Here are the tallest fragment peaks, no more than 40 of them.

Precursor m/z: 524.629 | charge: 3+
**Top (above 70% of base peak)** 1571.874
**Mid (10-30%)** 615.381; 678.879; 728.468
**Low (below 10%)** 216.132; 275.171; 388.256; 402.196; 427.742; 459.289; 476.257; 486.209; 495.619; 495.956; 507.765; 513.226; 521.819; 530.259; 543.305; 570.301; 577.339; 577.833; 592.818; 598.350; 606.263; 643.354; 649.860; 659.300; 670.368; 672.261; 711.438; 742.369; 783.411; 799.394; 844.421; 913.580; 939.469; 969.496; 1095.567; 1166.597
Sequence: SKADQEK[Carbamidomethyl]LGVALQK
Conf.: good
Modified residues: carbamidomethylation on K7
Monoisotopic mass: 1570.8679 Da
Intensity explained: 85%
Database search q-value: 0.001
Protein match: Elongation factor G (fusA, B8H414)
Location: 417-430
Order not fixed by the main ion series: Q13-K14
Peak assignments: 275.171 [y2], 388.256 [y3], 459.289 [y4], 615.381 [y6], 728.468 [y7], 913.580 [y8], 521.819 [y9^2], 643.354 [y11^2], 678.879 [y12^2], 495.619 [y13^3], 216.132 [b2], 402.196 [b4], 530.259 [b5], 659.300 [b6], 844.421 [b7], 507.765 [b9^2], 592.818 [b11^2], 598.350 [y6-NH3], 711.438 [y7-NH3], 577.339 [y10-NH3^2], 670.368 [y12-NH3^2], 513.226 [b5-NH3], 1095.567 [b10-H2O], 1166.597 [b11-H2O], 1571.874 [precursor]

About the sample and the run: Derived from Caulobacter vibrioides NA1000. The sample: strain: NA1000; medium: PYE. Enzyme: trypsin. Acquisition was done on timsTOF Pro.